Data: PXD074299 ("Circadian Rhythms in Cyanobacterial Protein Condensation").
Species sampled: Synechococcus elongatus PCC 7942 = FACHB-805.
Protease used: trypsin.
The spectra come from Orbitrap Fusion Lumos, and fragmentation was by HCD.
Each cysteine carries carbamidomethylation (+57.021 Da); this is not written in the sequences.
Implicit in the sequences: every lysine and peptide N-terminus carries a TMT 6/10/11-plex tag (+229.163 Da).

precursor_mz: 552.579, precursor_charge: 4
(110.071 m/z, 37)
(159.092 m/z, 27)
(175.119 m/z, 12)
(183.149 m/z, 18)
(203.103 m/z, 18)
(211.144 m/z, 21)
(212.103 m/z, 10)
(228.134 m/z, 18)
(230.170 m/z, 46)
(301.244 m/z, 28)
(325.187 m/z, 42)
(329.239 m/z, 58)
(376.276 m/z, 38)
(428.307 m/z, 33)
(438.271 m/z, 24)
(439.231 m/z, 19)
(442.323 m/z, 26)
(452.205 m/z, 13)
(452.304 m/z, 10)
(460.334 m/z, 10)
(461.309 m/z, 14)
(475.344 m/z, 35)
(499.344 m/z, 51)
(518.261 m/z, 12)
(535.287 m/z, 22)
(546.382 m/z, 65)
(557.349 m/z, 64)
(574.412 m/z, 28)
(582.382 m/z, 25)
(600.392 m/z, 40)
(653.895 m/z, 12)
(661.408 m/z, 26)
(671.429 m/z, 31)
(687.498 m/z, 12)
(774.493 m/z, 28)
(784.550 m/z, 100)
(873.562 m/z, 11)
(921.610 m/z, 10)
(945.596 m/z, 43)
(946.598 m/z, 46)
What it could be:
  VVATATEAWQHPLVVK (0.99)
Modifications: only the fixed ones
Calculated mass: 2206.2880 Da
Bonds covered: 12 of 15
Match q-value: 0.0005
Observed mass: 2206.287 Da
Stretches of unproven order: T6-E7, A8-Q10
Ion assignments:
110.071: Imm-H
159.092: Imm-W
183.149: internal-PL-CO
211.144: internal-PL
230.170: cleaved tag
301.244: a1
329.239: b1
376.276: y1
428.307: b2
452.205: internal-WQH
461.309: y6²⁺
475.344: y2
499.344: b3
574.412: y3
582.382: b4-H2O
600.392: b4
653.895: y9²⁺
671.429: b5
687.498: y4
784.550: y5
921.610: y6